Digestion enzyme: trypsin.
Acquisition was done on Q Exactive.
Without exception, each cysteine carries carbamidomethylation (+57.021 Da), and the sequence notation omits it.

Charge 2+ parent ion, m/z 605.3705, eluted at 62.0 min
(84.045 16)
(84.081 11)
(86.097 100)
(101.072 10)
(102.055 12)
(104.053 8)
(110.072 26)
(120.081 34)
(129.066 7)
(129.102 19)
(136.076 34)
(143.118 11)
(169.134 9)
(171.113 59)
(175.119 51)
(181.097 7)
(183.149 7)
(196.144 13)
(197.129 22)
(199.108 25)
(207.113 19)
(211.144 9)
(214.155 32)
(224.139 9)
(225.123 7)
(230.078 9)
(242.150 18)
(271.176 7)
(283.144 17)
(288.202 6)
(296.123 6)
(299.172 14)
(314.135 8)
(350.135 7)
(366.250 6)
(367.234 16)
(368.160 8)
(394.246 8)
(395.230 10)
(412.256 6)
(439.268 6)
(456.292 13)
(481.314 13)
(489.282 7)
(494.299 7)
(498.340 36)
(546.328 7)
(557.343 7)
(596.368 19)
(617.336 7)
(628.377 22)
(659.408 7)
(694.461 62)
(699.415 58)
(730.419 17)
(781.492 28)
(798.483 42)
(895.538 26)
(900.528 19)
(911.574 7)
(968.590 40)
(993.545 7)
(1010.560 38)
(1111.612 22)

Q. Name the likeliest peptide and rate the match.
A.
1. QLGLVAATPLAR [very strong, 98%]

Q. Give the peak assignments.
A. 84.045 -> imm Q-NH3; 86.097 -> imm L/I; 101.072 -> a1; 143.118 -> LG-CO internal; 171.113 -> LG internal; 175.119 -> y1; 181.097 -> TP-H2O internal; 183.149 -> PL-CO internal; 199.108 -> TP internal; 211.144 -> PL internal; 214.155 -> a2; 224.139 -> b2-H2O; 225.123 -> b2-NH3; 242.150 -> b2; 271.176 -> a3; 299.172 -> b3; 394.246 -> b4-H2O; 395.230 -> b4-NH3; 412.256 -> b4; 439.268 -> y4-NH3; 456.292 -> y4; 494.299 -> b5-NH3; 557.343 -> y5; 596.368 -> parent-H2O++; 628.377 -> y6; 699.415 -> y7; 798.483 -> y8; 911.574 -> y9; 968.590 -> y10

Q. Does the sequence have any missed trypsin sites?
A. No.